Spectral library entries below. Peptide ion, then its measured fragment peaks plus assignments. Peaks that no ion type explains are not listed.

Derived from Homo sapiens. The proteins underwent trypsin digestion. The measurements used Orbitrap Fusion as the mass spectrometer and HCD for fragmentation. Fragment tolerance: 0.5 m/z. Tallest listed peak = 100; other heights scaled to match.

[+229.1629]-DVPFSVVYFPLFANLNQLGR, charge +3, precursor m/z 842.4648
[1552.99 12.2] "y13+"
[1389.92 14.1] "y12+"
[1243.88 72.8] "y11+ M+1"
[1242.86 100.0] "y11+"
[1137.78 17.6] "b8+ M+1"
[1136.75 21.5] "b8+"
[1033.78 19.9] "y9+ M+1"
[1032.72 33.1] "y9+"
[974.64 35.4] "b7+ M+1"
[973.63 69.7] "b7+"
[886.52 11.5] "y8+ M+1"
[885.57 36.0] "y8+"
[875.62 30.5] "b6+ M+1"
[874.58 98.0] "b6+"
[856.75 20.4] "b13++"
[814.53 23.0] "y7+"
[776.47 19.6] "b5+ M+1"
[775.52 45.0] "b5+"
[758.47 15.2] "b5-H2O+ M+1"
[757.49 38.8] "b5-H2O+"
[747.55 14.3] "b11++"
[688.54 12.7] "b4+"
[587.49 11.6] "y5+"
[487.50 11.5] "b7++"
[473.35 11.2] "y4+"
[444.32 31.3] "b2+"
[345.26 14.6] "y3+ or b1+"
Estimated probability: 0.99

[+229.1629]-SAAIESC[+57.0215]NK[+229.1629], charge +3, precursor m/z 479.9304
[866.56 2.6] "y5+"
[848.50 3.4] "y5-H2O+"
[788.60 3.8] "b6+"
[770.53 5.2] "b6-H2O+"
[738.50 3.0] "y4+ M+1"
[737.49 10.5] "y4+"
[702.51 8.0] "b5+ M+1"
[701.53 20.8] "b5+"
[650.52 12.7] "y3+"
[573.36 13.4] "b4+ M+1"
[572.44 46.5] "b4+"
[544.44 10.0] "a4+"
[491.39 5.1] "y2+ M+1"
[490.39 45.9] "y2+"
[473.39 9.4] "y2-NH3+"
[460.28 17.3] "b3+ M+1"
[459.38 100.0] "b3+"
[431.38 16.4] "a3+"
[389.30 2.7] "b2+ M+1"
[388.30 30.2] "b2+"
[377.31 4.4] "y1+ M+1"
[376.35 30.2] "y1+"
[317.19 9.9] "b1+"
[230.22 38.2] "b3++"
Estimated probability: 0.99

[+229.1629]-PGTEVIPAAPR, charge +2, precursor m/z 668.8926
[1065.84 30.6] "b9+"
[1010.75 27.2] "y10+"
[994.75 29.2] "b8+"
[826.62 100.0] "b6+"
[723.62 29.1] "y7+"
[713.55 80.5] "b5+"
[659.94 21.3] "p-H2O++"
[624.47 20.0] "y6+"
[614.49 52.5] "b4+"
[586.52 22.0] "a4+"
[511.42 46.1] "y5+"
[494.42 16.5] "y5-NH3+"
[384.30 16.6] "b2+"
[343.36 24.7] "y3+"
[272.23 27.0] "y2+"
[175.17 43.6] "y1+"
Estimated probability: 0.99